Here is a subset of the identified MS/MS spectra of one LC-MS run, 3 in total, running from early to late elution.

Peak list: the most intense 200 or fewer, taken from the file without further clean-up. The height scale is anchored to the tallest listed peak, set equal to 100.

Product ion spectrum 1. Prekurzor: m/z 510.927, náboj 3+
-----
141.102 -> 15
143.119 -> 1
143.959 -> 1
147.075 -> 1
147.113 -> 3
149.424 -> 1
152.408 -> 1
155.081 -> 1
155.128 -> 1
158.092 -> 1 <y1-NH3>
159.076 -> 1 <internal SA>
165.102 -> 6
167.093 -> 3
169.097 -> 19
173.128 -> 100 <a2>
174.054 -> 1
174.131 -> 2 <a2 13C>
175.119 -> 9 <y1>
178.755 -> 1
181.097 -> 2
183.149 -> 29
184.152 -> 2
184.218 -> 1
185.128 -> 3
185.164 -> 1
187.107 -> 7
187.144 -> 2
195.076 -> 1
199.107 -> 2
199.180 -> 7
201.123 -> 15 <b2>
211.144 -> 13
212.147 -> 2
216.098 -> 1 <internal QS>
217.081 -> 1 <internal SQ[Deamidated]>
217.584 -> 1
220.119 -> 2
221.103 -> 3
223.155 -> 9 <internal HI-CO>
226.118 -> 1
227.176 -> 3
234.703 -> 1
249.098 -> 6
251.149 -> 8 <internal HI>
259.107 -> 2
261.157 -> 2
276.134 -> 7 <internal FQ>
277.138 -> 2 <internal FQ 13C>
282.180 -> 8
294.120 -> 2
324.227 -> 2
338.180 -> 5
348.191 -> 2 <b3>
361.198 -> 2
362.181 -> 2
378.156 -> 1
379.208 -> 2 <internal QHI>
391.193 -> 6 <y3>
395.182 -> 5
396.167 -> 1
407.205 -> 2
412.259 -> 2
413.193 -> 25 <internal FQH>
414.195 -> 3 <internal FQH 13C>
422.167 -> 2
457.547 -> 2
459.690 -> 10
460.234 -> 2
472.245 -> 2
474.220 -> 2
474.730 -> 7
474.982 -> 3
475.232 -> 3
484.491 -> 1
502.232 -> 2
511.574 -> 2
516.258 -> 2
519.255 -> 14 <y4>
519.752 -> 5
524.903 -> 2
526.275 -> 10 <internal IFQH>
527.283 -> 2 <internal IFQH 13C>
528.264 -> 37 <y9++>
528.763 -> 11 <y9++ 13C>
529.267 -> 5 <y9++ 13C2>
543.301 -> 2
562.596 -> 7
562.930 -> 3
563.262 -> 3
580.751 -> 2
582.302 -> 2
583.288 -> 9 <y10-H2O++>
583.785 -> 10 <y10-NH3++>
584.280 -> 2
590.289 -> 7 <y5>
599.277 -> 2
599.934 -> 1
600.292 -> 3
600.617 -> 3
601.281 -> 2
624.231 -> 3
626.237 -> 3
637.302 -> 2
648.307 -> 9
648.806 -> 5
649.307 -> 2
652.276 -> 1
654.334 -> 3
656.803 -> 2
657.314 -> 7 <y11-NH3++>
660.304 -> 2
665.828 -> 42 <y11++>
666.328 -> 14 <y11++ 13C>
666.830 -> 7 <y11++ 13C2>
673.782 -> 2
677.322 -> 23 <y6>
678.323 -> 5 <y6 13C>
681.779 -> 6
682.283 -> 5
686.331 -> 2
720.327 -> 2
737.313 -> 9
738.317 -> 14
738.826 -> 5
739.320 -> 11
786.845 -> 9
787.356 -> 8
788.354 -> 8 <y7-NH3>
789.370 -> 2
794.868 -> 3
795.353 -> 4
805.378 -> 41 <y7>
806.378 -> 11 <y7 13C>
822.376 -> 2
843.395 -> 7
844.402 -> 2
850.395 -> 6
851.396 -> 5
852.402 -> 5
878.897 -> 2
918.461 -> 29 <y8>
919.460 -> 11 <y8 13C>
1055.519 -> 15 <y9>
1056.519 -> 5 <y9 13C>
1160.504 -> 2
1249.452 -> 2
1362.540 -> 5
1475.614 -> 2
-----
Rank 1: SIFQHIQSAQSQ[Deamidated]R (98%)
PTMs: deamidation on Q12; Taxon: Homo sapiens

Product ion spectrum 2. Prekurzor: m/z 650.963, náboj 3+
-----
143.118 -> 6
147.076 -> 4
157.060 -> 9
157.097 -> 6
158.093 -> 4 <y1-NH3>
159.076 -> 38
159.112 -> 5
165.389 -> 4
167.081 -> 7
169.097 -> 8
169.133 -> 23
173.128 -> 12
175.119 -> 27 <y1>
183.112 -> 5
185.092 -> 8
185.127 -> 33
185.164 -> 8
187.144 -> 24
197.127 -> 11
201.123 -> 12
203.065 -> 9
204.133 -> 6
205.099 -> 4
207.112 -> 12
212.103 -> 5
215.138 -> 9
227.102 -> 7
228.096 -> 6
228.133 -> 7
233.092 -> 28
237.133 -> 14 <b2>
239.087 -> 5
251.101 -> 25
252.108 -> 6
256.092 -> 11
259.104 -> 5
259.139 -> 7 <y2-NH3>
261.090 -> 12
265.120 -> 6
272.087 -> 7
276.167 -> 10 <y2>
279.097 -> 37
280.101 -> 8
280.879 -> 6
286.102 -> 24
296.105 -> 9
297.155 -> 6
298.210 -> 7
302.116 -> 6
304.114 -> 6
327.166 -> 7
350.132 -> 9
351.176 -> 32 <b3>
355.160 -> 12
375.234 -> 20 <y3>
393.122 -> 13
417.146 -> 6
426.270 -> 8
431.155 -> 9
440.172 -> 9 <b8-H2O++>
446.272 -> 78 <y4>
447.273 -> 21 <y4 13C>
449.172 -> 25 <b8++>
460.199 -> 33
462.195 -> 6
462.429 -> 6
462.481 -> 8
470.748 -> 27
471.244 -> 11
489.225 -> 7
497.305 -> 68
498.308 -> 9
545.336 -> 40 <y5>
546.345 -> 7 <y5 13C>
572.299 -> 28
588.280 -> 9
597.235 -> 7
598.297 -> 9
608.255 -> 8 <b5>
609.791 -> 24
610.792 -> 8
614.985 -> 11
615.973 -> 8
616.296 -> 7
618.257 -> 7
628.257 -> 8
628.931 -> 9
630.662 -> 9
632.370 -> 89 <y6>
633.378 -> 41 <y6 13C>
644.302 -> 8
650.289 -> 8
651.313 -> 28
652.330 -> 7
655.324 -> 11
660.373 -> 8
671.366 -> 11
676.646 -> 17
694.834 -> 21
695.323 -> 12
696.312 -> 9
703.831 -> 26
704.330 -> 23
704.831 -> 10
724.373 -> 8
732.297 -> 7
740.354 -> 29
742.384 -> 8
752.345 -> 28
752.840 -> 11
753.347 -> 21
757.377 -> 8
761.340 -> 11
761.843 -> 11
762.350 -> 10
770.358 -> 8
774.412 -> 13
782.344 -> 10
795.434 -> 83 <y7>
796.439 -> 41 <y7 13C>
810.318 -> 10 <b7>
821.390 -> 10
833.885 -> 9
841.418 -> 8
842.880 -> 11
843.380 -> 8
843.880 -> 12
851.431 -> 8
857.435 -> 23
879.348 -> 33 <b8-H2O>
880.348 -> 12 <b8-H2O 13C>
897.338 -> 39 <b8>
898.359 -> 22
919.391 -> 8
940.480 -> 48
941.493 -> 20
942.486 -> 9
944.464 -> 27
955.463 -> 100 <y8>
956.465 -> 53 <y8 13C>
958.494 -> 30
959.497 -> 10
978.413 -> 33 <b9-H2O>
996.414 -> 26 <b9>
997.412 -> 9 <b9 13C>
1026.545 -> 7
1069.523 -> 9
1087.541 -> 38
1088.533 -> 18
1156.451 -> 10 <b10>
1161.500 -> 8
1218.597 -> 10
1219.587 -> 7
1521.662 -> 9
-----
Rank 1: VHNPC[Carbamidomethyl]SDSVC[Carbamidomethyl]YSVAVTR (99%)
PTMs: carbamidomethylation on C5 and carbamidomethylation on C10; Taxon: Homo sapiens

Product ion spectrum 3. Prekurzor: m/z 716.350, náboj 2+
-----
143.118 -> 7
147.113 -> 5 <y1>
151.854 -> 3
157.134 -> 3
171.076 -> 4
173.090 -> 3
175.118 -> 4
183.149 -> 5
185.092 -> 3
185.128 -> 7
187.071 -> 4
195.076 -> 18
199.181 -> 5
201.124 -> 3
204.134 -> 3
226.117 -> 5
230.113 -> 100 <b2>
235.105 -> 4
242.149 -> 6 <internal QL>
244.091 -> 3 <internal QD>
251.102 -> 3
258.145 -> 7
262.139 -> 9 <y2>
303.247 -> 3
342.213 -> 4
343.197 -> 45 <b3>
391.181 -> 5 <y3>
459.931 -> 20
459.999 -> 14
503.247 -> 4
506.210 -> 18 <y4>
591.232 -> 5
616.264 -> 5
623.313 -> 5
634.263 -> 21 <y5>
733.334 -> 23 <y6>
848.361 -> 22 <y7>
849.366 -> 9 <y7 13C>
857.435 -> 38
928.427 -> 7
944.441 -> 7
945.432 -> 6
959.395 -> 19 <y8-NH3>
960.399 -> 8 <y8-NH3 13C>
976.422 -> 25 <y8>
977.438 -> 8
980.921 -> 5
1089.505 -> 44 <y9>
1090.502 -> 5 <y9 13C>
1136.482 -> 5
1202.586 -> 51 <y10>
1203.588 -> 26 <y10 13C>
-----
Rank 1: TQLLQDVQDEN[Deamidated]K (99%)
PTMs: deamidation on N11; Taxon: Homo sapiens

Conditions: Source organism: Homo sapiens. The sample: strain: U2OS; material: whole cell lysate; method: SILAC (light vs heavy arginine), Q Exactive Top10 DDA. enzyme=trypsin. The data were collected using HCD fragmentation.